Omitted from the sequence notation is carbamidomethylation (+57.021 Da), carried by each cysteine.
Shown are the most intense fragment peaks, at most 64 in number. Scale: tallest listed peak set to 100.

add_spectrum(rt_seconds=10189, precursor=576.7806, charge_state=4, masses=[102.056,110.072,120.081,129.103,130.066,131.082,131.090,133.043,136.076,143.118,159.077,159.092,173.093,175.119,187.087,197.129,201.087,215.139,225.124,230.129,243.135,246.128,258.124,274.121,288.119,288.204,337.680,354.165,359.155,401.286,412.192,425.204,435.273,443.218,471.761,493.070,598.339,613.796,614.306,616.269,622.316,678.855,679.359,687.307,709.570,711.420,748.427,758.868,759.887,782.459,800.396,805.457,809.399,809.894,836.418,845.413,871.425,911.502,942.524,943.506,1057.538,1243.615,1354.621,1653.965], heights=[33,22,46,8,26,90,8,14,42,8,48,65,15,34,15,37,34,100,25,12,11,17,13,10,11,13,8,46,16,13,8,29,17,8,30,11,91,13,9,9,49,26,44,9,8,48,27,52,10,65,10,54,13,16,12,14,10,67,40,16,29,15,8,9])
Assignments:
immonium E	102.06
immonium H	110.07
a2	131.08
immonium C(cam)	133.04
immonium Y	136.08
b2	159.08
immonium W	159.09
int AT	173.09
y1	175.12
int AE	201.09
int AW-CO	230.13
int CI-CO	246.13
int AW	258.12
int CI	274.12
b3	288.12
y2	288.20
b4	359.16
y3	401.29
y8 2+	471.76
y10-NH3 2+	613.80
b6	616.27
y10 2+	622.32
y11 2+	678.86
y11 2+ iso1	679.36
b7	687.31
y6	748.43
y12 2+	758.87
y13-H2O 2+	800.40
y7	805.46
y13 2+	809.40
y13 2+ iso1	809.89
y15-H2O 2+	871.43
y8	942.52
y9	1057.54
y10	1243.62
Top candidate: SAEAWAATCIWDHGPSYLLR (0.99)
Modified residues: only the fixed ones | Calculated monoisotopic mass: 2303.0793 Da | Precursor error: +6.0 ppm | Matched intensity: 55% | Protein: Peptidase inhibitor 15 (PI15, O43692) | Protein positions: 100-119 | Organism: Homo sapiens | Observed mass: 2303.093 Da

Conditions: This one is from Homo sapiens. Experimental condition: material: prostate tissue (FFPE radical prostatectomy); extract: whole cell protein extract, SAX fractionated; method: Super-SILAC spike-in reference, Q Exactive. The proteins had been digested by trypsin. How were the ions fragmented? By HCD.